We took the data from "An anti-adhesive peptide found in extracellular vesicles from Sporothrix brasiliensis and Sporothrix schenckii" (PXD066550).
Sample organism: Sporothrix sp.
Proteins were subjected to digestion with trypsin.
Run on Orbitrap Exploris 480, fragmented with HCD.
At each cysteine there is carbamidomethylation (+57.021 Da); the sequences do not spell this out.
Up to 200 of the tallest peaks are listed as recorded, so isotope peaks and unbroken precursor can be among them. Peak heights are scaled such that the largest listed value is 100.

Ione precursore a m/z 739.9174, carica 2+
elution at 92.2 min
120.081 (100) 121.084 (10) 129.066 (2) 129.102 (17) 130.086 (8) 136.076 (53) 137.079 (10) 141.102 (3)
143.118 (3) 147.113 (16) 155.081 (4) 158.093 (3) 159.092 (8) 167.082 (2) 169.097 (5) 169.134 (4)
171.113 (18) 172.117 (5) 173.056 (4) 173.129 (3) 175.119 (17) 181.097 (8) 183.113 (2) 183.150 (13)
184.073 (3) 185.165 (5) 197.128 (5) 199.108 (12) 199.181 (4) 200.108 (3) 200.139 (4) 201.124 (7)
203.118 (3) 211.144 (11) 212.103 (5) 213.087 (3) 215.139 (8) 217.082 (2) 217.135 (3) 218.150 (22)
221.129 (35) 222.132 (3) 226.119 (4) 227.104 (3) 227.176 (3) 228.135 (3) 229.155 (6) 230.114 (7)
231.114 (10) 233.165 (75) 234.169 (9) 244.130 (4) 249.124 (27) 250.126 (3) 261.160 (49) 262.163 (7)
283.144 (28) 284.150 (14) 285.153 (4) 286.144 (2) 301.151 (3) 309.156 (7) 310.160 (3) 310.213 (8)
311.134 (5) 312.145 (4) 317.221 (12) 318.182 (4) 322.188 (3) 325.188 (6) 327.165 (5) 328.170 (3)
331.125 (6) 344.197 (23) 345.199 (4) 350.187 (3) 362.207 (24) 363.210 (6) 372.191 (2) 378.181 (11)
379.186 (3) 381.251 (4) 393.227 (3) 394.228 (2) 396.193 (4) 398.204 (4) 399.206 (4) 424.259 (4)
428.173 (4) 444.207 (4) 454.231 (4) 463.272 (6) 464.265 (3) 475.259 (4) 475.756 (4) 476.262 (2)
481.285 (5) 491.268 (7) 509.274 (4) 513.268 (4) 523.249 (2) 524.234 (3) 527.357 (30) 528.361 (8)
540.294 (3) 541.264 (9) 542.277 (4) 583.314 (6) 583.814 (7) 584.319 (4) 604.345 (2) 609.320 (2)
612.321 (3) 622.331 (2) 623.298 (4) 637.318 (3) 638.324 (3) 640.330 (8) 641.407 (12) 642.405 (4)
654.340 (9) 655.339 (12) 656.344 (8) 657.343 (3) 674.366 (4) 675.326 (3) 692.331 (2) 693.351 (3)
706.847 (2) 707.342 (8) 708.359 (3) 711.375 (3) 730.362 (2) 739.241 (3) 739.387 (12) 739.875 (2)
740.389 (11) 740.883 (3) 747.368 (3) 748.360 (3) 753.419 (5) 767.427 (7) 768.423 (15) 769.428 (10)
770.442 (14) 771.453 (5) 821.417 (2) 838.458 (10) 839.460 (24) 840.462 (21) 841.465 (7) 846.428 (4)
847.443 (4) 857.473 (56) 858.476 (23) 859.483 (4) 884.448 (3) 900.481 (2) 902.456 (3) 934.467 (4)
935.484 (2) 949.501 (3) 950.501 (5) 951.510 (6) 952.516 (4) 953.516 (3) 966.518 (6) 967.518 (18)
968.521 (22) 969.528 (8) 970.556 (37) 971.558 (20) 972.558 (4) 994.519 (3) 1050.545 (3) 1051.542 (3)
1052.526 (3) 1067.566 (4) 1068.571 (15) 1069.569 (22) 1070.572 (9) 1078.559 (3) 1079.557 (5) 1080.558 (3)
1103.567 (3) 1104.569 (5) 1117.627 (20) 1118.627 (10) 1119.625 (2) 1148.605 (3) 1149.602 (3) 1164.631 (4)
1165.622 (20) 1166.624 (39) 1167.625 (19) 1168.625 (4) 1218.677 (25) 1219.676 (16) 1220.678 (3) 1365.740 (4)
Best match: IFTFLSENPLVAK - 99%
Modifications: none
Molecular formula: C71H111N15O19
Theoretical neutral mass: 1477.8181 Da
Share of listed intensity explained: 53%
Protein match: Endoplasmic reticulum transmembrane protein (YET3, A0ABP0DZR5)
Protein positions: 34-46
Observed mass: 1477.820 Da
Residues whose order the peaks leave open: E7-N8, P9-L10
Peak identities:
120.081 → F immonium
121.084 → F immonium 13C
129.102 → y1-H2O
130.086 → y1-NH3
143.118 → int(VA-CO)
147.113 → y1
171.113 → int(VA)
172.117 → int(VA) 13C
183.150 → int(PL-CO)
200.139 → y2-H2O
201.124 → y2-NH3
211.144 → int(PL)
212.103 → int(NP)
217.082 → int(SE)
218.150 → y2
221.129 → int(FT-CO)
222.132 → int(FT-CO) 13C
231.114 → int(FT-H2O)
233.165 → a2
234.169 → a2 13C
249.124 → int(FT)
250.126 → int(FT) 13C
261.160 → b2
262.163 → b2 13C
310.213 → int(PLV)
317.221 → y3
325.188 → int(NPL)
331.125 → int(SEN)
344.197 → b3-H2O
345.199 → b3-H2O 13C
362.207 → b3
363.210 → b3 13C
378.181 → int(FTF-H2O)
379.186 → int(FTF-H2O) 13C
381.251 → int(PLVA)
396.193 → int(FTF)
424.259 → int(NPLV)
444.207 → int(LSEN)
454.231 → int(ENPL)
491.268 → b4-H2O
509.274 → b4
527.357 → y5
528.361 → y5 13C
604.345 → b5-H2O
674.366 → y12-H2O++
753.419 → y7-NH3
770.442 → y7
839.460 → y8-H2O
840.462 → y8-H2O 13C
841.465 → y8-H2O 13C2
857.473 → y8
858.476 → y8 13C
859.483 → y8 13C2
934.467 → b8-H2O
970.556 → y9
971.558 → y9 13C
972.558 → y9 13C2
1117.627 → y10
1118.627 → y10 13C
1119.625 → y10 13C2
1218.677 → y11
1219.676 → y11 13C
1220.678 → y11 13C2
1365.740 → y12